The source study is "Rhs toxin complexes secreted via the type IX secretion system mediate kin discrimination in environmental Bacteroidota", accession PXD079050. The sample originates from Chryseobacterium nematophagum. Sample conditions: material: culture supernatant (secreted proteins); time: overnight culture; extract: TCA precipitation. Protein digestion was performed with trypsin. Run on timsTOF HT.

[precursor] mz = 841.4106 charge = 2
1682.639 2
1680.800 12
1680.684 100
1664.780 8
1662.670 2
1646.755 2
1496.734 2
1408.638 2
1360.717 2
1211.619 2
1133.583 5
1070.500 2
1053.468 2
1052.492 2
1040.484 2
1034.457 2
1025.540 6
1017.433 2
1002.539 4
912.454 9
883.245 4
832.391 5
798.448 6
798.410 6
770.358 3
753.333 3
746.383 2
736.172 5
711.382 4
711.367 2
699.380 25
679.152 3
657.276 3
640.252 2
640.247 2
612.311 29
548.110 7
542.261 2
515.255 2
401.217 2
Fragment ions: 401.217 y_3 +PER, 515.255 y_4 +N, 612.311 y_5 +P, 711.382 y_6 +V, 798.410 y_7 +S, 912.454 y_8 +N, 1025.540 y_9 +L, 1211.619 y_10 +W, 1496.734 y_13 +NGN, 657.276 b_6, 770.358 b_7 +L, 1070.500 b_10 +NSV, 640.247 b_6-NH3, 753.333 b_7-NH3, 1052.492 b_10-H2O, 1053.468 b_10-NH3, 832.391 precursor-H2O^2+
Candidates: {"NANGNWLNSVPNPER": "firm"}
Modified residues: none; Elemental formula: C71H108N24O24; Error: +5.8 ppm; Explained intensity: 29%; Residues whose order the peaks leave open: N1-A2, N3-N5, P13-R15